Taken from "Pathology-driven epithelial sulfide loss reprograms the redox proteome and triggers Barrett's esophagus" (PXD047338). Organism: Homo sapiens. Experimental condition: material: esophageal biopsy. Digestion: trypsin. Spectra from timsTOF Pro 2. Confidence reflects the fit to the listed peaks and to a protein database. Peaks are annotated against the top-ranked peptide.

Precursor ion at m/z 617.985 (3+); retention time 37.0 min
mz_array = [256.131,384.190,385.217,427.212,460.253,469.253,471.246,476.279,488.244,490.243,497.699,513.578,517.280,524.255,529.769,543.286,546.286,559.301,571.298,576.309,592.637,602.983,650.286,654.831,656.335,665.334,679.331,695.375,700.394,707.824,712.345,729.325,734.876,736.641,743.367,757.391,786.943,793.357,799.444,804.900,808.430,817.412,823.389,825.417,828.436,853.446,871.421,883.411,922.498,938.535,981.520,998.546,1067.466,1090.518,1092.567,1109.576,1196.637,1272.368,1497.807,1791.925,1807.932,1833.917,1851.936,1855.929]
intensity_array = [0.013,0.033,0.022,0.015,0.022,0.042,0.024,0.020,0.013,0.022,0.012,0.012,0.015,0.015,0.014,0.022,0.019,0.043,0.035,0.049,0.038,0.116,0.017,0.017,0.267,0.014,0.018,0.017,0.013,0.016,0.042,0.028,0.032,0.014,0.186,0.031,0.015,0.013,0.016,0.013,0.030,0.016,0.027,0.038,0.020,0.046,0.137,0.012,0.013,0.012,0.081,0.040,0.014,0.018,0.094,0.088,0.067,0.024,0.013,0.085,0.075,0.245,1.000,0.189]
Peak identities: none made
First choice: none found